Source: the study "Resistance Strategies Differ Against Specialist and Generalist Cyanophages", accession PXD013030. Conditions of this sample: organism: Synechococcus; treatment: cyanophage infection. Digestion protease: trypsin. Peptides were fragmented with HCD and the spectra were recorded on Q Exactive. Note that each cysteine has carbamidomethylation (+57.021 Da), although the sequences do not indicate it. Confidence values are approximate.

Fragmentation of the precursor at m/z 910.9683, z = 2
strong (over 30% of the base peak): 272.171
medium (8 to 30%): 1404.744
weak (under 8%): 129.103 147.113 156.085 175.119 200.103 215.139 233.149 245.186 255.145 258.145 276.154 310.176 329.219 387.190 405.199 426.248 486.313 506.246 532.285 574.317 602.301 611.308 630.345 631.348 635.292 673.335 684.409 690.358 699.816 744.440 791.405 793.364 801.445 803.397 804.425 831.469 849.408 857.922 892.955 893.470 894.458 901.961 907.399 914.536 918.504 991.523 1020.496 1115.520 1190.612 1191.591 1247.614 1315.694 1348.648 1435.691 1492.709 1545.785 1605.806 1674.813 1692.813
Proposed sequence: KSIGSTGGLLNSAETEEK (high)
Modifications: none | Elemental formula: C75H129N21O31 | Calculated mass: 1819.9163 Da | Precursor mass error: +3.1 ppm | Intensity explained: 23% | Backbone bonds with an ion: 15 of 17 | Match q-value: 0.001 | Neutral mass: 1819.922 Da | Stretches of unproven order: G8-L9, S12-A13
Interpreted peaks:
y1-H2O	129.103
y1	147.113
y2-H2O	258.145
y2	276.154
b3	329.219
y3-H2O	387.190
y3	405.199
y4	506.246
b6	574.317
b7	631.348
y5	635.292
y7	793.364
b9	801.445
y16^2	803.397
p-H2O^2	901.961
y8	907.399
b10	914.536
y9	1020.496
y11	1190.612
y12	1247.614
b14	1315.694
y13	1348.648
y14	1435.691
y15	1492.709
b16	1545.785
y16	1605.806
b17	1674.813
y17	1692.813